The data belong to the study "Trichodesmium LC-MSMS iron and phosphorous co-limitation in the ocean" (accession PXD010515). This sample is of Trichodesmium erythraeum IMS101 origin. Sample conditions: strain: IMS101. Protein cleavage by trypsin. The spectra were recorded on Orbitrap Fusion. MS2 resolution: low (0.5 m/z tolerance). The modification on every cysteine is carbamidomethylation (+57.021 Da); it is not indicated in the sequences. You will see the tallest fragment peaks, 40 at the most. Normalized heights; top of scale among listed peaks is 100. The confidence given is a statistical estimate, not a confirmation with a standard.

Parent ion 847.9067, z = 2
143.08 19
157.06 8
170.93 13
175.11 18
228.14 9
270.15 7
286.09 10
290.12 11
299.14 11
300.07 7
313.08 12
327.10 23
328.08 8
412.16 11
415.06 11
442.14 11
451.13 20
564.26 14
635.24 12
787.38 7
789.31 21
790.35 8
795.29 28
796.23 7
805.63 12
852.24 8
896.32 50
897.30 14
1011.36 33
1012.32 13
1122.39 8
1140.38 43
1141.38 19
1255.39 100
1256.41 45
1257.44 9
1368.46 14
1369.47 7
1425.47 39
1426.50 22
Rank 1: VGIGIDEDTCALFER (prob. 99%)
Modifications: only the fixed ones
Error: +0.4 ppm
Backbone bonds with an ion: 11 of 14
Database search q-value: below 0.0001
Protein: Cyanophycinase (Tery_1964, Q113V8)
Species: Trichodesmium erythraeum
Precursor neutral mass: 1693.799 Da
What each peak is:
y10+: 1255.39
y7+: 896.32
y10+ iso1: 1256.41
y9+: 1140.38
y12+: 1425.47
y8+: 1011.36
y6+: 795.29
b4+: 327.10
y12+ iso1: 1426.50
y14-H2O++: 789.31
y3+: 451.13
y9+ iso1: 1141.38
y1+: 175.11
y7+ iso1: 897.30
y4+: 564.26
y11+: 1368.46
y8+ iso1: 1012.32
y5+: 635.24
a5+: 412.16
a4+: 299.14
y2-H2O+: 286.09
y9-H2O+: 1122.39
y11+ iso1: 1369.47
y6+ iso1: 796.23
b3+: 270.15